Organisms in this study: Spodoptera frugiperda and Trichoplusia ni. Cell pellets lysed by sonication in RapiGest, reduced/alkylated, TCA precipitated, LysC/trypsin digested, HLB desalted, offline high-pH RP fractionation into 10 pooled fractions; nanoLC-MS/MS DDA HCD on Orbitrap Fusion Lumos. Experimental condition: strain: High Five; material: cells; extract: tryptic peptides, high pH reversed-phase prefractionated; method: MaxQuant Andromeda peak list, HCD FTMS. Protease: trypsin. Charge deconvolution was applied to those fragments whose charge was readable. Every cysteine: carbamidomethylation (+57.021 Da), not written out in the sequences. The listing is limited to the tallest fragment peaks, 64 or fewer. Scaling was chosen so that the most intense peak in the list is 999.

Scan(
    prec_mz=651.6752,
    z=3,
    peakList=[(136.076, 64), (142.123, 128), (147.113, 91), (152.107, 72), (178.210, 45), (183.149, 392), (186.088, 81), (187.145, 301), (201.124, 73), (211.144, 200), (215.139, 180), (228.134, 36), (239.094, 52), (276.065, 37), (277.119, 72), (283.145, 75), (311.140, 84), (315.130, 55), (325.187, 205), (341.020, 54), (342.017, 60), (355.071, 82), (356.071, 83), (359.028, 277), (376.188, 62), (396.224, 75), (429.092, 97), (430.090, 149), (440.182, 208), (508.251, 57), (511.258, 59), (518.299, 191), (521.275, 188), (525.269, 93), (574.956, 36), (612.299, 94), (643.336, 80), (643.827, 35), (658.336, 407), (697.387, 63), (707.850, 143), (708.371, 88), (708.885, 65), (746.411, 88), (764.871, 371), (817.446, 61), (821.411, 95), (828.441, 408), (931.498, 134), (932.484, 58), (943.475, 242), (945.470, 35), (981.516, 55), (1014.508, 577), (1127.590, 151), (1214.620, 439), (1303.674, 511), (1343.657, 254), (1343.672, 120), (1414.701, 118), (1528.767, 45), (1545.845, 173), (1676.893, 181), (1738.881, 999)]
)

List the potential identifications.
LTPLNAESLADGIHCTLK
Estimated confidence: 0.99
Other candidates: -

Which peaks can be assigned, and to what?
mz,ion
147.113,y1
183.149,internal PL-CO
186.088,internal NA
187.145,a2
201.124,internal SL
211.144,internal PL
215.139,b2
228.134,internal LN
315.130,internal NAE
325.187,internal PLN
396.224,internal PLNA
521.275,y4
525.269,internal PLNAE
612.299,internal PLNAES
658.336,y5
707.850,y13++
708.371,b14-NH3++
764.871,y14++
821.411,y15++
828.441,y7
943.475,y8
1014.508,y9
1127.590,y10
1214.620,y11
1343.657,y12
1414.701,y13
1738.881,y16

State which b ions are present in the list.
b2.

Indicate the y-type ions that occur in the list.
y1, y4, y5, y7, y8, y9, y10, y11, y12, y13, y14, y15 and y16.